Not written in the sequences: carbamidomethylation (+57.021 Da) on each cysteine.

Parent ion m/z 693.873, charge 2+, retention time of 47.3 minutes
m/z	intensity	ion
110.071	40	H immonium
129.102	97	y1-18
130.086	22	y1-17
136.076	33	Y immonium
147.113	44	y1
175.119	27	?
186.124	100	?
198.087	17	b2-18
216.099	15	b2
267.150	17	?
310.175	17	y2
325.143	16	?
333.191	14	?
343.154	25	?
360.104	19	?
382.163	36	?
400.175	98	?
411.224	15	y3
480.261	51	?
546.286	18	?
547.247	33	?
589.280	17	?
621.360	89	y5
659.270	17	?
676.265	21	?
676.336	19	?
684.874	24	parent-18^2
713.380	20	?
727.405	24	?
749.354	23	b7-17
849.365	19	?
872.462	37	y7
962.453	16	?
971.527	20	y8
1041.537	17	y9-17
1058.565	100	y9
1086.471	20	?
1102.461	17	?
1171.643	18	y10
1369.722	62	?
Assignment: QSISVNHPLTYK
Reliability: high, 99%
Bonds covered: 8 of 11
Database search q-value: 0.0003
Stretches of unproven order: Q1-S2, N6-H7, P8-L9

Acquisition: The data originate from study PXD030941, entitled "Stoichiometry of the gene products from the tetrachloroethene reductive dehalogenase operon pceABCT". The digest was prepared with trypsin. MS instrument: Orbitrap Exploris 480.